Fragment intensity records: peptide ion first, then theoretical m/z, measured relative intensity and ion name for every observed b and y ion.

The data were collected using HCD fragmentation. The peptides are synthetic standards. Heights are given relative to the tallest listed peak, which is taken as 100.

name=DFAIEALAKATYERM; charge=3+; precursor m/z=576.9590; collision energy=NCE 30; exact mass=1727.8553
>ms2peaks
150.058=4 (y1)
263.103=43 (b2)
334.140=25 (b3)
449.726=7 (y7 2+)
485.245=9 (y8 2+)
541.787=8 (y9 2+)
577.305=50 (y10 2+)
598.265=5 (y4)
641.827=46 (y11 2+)
698.369=48 (y12 2+)
699.313=13 (y5)
733.887=100 (y13 2+)
770.350=28 (y6)
898.445=16 (y7)
969.482=23 (y8)
1082.566=6 (y9)
1153.603=3 (y10)

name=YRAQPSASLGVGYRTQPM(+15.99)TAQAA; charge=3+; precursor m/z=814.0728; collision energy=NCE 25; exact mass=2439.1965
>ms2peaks
161.092=11 (y2)
289.151=11 (y3)
360.188=2 (y4)
431.214=2 (b8 2+)
461.235=2 (y5)
487.756=3 (b9 2+)
516.267=9 (b10 2+)
519.267=2 (b4)
565.801=8 (b11 2+)
594.312=5 (b12 2+)
675.844=2 (b13 2+)
703.352=1 (b6)
705.324=18 (y7)
753.894=10 (b14 2+)
774.389=2 (b7)
804.418=7 (b15 2+)
861.421=3 (b8)
868.447=100 (b16 2+)
869.433=18 (y17 2+)
916.974=1 (b17 2+)
934.430=1 (y9)
974.505=2 (b9)
990.491=15 (b18 2+)
1031.527=6 (b10)
1041.015=12 (b19 2+)
1076.534=35 (b20 2+)
1130.595=2 (b11)
1140.563=19 (b21 2+)
1310.616=2 (y12)

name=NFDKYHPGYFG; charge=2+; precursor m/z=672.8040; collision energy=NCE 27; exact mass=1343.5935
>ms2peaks
223.108=23 (y2)
262.119=19 (b2)
377.146=9 (b3)
386.171=5 (y3)
480.222=17 (b8 2+)
505.241=4 (b4)
540.245=100 (y5)
542.248=9 (y9 2+)
561.754=60 (b9 2+)
615.783=19 (y10 2+)
635.288=26 (b10 2+)
668.304=10 (b5)
677.304=10 (y6)
805.363=68 (b6)
840.367=14 (y7)
959.437=5 (b8)
968.462=15 (y8)
1083.489=35 (y9)
1122.500=6 (b9)

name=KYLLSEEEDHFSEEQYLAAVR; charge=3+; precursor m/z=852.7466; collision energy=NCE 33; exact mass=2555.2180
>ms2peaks
175.119=85 (y1)
274.187=18 (y2)
292.166=33 (b2)
345.224=33 (y3)
405.250=38 (b3)
416.262=56 (y4)
518.334=23 (b4)
529.346=44 (y5)
605.366=5 (b5)
622.793=28 (b10 2+)
692.409=51 (y6)
696.328=8 (b11 2+)
725.360=33 (y12 2+)
734.408=3 (b6)
739.844=8 (b12 2+)
782.873=8 (y13 2+)
804.365=5 (b13 2+)
820.468=49 (y7)
847.394=15 (y14 2+)
863.451=5 (b7)
868.886=8 (b14 2+)
911.916=13 (y15 2+)
932.915=8 (b15 2+)
949.510=41 (y8)
976.437=10 (y16 2+)
992.494=5 (b8)
1019.953=49 (y17 2+)
1076.495=33 (y18 2+)
1078.553=33 (y9)
1107.520=26 (b9)
1133.037=28 (y19 2+)
1165.585=100 (y10)
1214.569=18 (y20 2+)
1244.579=8 (b10)
1312.653=38 (y11)
1449.712=5 (y12)

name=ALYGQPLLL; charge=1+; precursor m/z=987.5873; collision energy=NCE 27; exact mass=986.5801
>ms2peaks
185.128=2 (b2)
245.186=7 (y2)
348.192=7 (b3)
358.270=1 (y3)
405.213=5 (b4)
455.323=100 (y4)
533.272=29 (b5)
583.381=4 (y5)
630.325=7 (b6)
640.403=2 (y6)
743.409=24 (b7)
803.466=6 (y7)
856.493=36 (b8)

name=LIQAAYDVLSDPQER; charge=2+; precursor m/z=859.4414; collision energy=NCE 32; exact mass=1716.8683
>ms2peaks
175.119=8 (y1)
227.175=11 (b2)
304.162=2 (y2)
355.234=20 (b3)
426.271=10 (b4)
497.308=6 (b5)
529.273=100 (y4)
644.300=7 (y5)
731.332=30 (y6)
775.398=3 (b7)
844.416=23 (y7)
874.467=2 (b8)
943.484=18 (y8)
987.551=1 (b9)
1058.511=22 (y9)
1221.575=31 (y10)
1292.612=22 (y11)
1363.649=18 (y12)
1491.707=4 (y13)

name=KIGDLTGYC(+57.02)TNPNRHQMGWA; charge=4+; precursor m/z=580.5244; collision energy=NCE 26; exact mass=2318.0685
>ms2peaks
276.134=3 (y2)
314.687=7 (b6 2+)
414.235=20 (b4)
424.729=3 (b8 2+)
491.215=8 (y12 3+)
527.319=40 (b5)
545.570=13 (y13 3+)
548.759=19 (y9 2+)
564.577=5 (y14 3+)
592.255=4 (y5)
598.260=6 (y15 3+)
605.780=8 (y10 2+)
619.300=3 (b16 3+)
628.366=14 (b6)
656.304=52 (y11 2+)
681.988=12 (b18 3+)
685.388=49 (b7)
736.320=100 (y12 2+)
744.014=6 (b19 3+)
817.851=25 (y13 2+)
846.362=70 (y14 2+)
848.451=11 (b8)
896.886=5 (y15 2+)
928.447=6 (b16 2+)

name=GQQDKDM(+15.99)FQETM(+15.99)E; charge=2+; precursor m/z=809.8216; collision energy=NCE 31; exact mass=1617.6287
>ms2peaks
148.060=5 (y1)
186.087=33 (b2)
295.096=100 (y2)
314.146=15 (b3)
396.144=60 (y3)
429.173=10 (b4)
525.186=7 (y4)
547.732=5 (b9 2+)
557.268=8 (b5)
612.253=9 (b10 2+)
653.245=11 (y5)
662.777=13 (b11 2+)
672.295=17 (b6)
717.282=3 (y11 2+)
736.295=5 (b12 2+)
781.311=6 (y12 2+)
819.330=21 (b7)
966.399=22 (b8)
1094.457=24 (b9)
1190.470=5 (y9)
1223.500=23 (b10)
1324.547=8 (b11)

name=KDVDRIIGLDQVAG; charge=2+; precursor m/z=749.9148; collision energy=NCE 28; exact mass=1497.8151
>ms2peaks
147.076=7 (y2)
244.129=3 (b2)
246.145=5 (y3)
343.198=1 (b3)
374.203=7 (y4)
458.225=5 (b4)
489.230=2 (y5)
505.803=5 (b9 2+)
563.317=23 (b10 2+)
614.326=4 (b5)
627.346=100 (b11 2+)
659.336=5 (y7)
676.880=98 (b12 2+)
712.399=48 (b13 2+)
727.410=8 (b6)
772.420=2 (y8)
840.494=24 (b7)
897.515=5 (b8)
1010.599=17 (b9)
1041.605=3 (y10)
1125.626=18 (b10)
1156.632=1 (y11)
1253.685=16 (b11)
1255.700=2 (y12)
1352.753=2 (b12)
1370.727=3 (y13)

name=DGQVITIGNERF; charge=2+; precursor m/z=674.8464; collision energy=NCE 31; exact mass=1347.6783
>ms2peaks
173.056=11 (b2)
301.114=100 (b3)
322.187=5 (y2)
400.183=51 (b4)
451.230=3 (y3)
513.267=9 (b5)
565.273=7 (y4)
614.314=5 (b6)
622.294=59 (y5)
735.378=28 (y6)
784.420=2 (b8)
836.426=100 (y7)
949.510=80 (y8)
1048.579=24 (y9)

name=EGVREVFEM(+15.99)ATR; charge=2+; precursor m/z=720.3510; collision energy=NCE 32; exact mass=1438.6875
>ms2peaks
175.119=75 (y1)
655.830=100 (y11 2+)
670.352=25 (b6)
946.463=50 (b8)

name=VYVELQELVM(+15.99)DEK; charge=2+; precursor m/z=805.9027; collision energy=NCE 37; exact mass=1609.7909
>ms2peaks
147.113=6 (y1)
263.139=100 (b2)
276.155=16 (y2)
362.207=15 (b3)
391.182=13 (y3)
491.250=8 (b4)
538.218=28 (y4)
637.286=20 (y5)
750.370=13 (y6)
879.413=16 (y7)
1007.471=8 (y8)
1120.555=9 (y9)
1249.598=7 (y10)
1348.667=4 (y11)

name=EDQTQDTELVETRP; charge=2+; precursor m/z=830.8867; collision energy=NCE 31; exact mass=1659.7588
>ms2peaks
116.071=4 (y1)
245.077=6 (b2)
272.172=18 (y2)
373.135=17 (b3)
373.219=48 (y3)
474.183=14 (b4)
502.262=98 (y4)
601.330=43 (y5)
602.242=7 (b5)
714.414=55 (y6)
717.269=4 (b6)
843.457=37 (y7)
944.505=64 (y8)
947.359=5 (b8)
1059.532=100 (y9)
1187.590=60 (y10)
1288.638=53 (y11)